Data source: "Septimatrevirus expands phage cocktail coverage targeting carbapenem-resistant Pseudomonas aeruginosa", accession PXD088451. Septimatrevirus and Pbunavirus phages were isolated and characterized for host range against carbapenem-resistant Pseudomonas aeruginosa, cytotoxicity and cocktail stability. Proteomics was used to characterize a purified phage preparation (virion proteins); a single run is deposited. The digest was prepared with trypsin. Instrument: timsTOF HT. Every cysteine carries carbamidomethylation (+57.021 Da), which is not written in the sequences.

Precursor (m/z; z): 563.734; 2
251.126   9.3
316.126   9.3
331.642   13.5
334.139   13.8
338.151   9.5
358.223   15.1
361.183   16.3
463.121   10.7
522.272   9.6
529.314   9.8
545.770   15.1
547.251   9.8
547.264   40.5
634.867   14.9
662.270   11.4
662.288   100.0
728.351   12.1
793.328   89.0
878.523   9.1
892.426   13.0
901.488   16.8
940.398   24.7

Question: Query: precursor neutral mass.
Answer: The calculation (m/z − 1.00728) × 2 returns 1125.453 Da.

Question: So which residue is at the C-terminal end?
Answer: R, that is, arginine.

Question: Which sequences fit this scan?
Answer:
1. ADFMDWADR | near certain

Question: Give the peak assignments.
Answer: 316.126 b3-H2O | 334.139 b3 | 361.183 y3 | 547.264 y4 | 662.288 y5 | 793.328 y6 | 940.398 y7

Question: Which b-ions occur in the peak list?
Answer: b3.

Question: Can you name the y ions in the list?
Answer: y3, y4, y5, y6 and y7.